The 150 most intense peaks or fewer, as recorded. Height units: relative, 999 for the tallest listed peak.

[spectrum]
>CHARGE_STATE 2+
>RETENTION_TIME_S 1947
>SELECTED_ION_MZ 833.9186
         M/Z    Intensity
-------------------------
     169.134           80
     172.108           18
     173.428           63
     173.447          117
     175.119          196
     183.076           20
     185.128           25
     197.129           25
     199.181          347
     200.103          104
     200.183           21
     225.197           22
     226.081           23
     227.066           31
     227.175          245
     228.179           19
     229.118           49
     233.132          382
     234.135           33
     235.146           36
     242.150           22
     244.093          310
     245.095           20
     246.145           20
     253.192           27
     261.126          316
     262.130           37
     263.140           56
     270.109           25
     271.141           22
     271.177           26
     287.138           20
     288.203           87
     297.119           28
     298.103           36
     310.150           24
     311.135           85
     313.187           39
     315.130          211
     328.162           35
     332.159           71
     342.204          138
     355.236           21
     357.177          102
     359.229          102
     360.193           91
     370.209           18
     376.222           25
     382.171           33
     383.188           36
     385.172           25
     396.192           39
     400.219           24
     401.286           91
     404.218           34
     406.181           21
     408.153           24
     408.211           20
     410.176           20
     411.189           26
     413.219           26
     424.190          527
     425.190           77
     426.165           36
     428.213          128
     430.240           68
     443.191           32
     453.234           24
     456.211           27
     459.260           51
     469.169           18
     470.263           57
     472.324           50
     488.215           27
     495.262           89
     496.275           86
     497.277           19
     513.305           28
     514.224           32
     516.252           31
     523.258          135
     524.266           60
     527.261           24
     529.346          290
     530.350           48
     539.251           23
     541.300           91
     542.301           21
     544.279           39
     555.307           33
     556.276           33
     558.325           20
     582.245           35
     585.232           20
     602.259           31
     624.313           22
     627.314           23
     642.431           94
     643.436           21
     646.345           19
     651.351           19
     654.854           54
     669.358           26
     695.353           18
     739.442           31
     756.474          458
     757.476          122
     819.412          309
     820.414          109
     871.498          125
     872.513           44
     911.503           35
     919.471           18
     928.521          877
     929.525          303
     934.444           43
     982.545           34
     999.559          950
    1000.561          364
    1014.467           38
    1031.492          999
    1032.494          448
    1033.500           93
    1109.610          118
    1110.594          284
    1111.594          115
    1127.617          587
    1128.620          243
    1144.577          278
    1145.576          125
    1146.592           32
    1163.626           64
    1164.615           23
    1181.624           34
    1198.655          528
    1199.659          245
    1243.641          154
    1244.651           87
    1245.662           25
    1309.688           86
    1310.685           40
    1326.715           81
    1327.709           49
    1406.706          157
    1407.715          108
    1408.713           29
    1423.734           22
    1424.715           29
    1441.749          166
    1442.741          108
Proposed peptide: M[Oxidation]IYVIPDFQNPTGR
ID confidence: near certain
Other possibilities: none in contention
Modifications: oxidation on M1
Elemental formula: C75H115N19O22S
Theoretical neutral mass: 1665.8185 Da
Cleavages seen: 9 of 13
From protein: Aminotransferase (CD630_36640, Q181R8)
Organism: Clostridioides difficile
Precursor neutral mass: 1665.823 Da
Order taken from the database: M1-I2, F8-Q9, P11-G13
Marked peaks:
175.119 y1 +R
430.240 y4 +PTG
544.279 y5 +N
819.412 y7 +FQ
934.444 y8 +D
1031.492 y9 +P
516.252 y9²⁺
1144.577 y10 +I
1243.641 y11 +V
1406.706 y12 +Y
261.126 b2 +M[Oxidation]I
424.190 b3 +Y
523.258 b4 +V
527.261 y5-NH3
1014.467 y9-NH3
197.129 b2-CH4SO
360.193 b3-CH4SO
406.181 b3-H2O
459.260 b4-CH4SO
233.132 a2
396.192 a3
495.262 a4
376.222 internal IYV
488.215 internal PDFQ
602.259 internal PDFQN
234.135 a2 M+1
262.130 b2 M+1
425.190 b3 M+1
524.266 b4 M+1
820.414 y7 M+1
1032.494 y9 M+1
1033.500 y9 M+2
1145.576 y10 M+1
1244.651 y11 M+1
1245.662 y11 M+2
1407.715 y12 M+1
1408.713 y12 M+2
Further peaks fit a co-eluting peptide: LLDQAQAGDNIGALLR (2+, m/z 834.46): b2 227.175, y2 288.203, b3 342.204, y3 401.286, b4 470.263, y4 472.324, y5 529.346, b5 541.300, y6 642.431, b6 669.358, y7 756.474, y8 871.498, y9 928.521, y10 999.559, y11 1127.617, y12 1198.655, y13 1326.715

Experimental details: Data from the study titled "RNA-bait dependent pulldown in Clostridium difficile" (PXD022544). Species of origin: Clostridioides difficile 630. Experimental condition: strain: 630; material: cell lysate; extract: RNA-bait pull-down eluate (streptavidin beads). Proteins were cut into peptides with trypsin. Data were collected with HCD fragmentation on Orbitrap Fusion.